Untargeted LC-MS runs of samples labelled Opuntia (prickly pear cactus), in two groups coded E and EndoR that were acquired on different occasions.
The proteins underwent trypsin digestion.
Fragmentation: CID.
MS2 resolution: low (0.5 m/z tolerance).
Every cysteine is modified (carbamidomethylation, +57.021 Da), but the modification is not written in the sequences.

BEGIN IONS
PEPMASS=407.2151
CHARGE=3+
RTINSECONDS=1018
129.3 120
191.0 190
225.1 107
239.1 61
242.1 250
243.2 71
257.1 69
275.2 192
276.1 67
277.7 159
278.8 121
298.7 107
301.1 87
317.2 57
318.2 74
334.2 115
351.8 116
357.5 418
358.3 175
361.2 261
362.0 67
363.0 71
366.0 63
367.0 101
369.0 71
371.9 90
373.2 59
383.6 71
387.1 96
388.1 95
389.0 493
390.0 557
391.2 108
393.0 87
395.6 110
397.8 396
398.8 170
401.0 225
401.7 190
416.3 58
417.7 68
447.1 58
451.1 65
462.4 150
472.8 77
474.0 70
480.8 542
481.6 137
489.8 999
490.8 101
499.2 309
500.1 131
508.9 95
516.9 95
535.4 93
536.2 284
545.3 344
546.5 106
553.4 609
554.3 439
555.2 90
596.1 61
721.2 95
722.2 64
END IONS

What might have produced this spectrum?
{"LQEQPAYDKK": "high"}

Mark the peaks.
275.2  y2
390.0  y3
553.4  y4
361.2  y6++
489.8  y8++
242.1  b2
499.2  b4
596.1  b5
298.7  b5++
334.2  b6++
257.1  y2-H2O
225.1  b2-NH3
500.1  b4 13C

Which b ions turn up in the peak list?
b2, b4, b5 and b6.

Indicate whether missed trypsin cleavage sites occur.
Yes, 1; the enzyme did not cut after K9.

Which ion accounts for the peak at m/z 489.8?
The ion y8++ accounts for m/z 489.8: the last 8 residues (EQPAYDKK), charge 2+.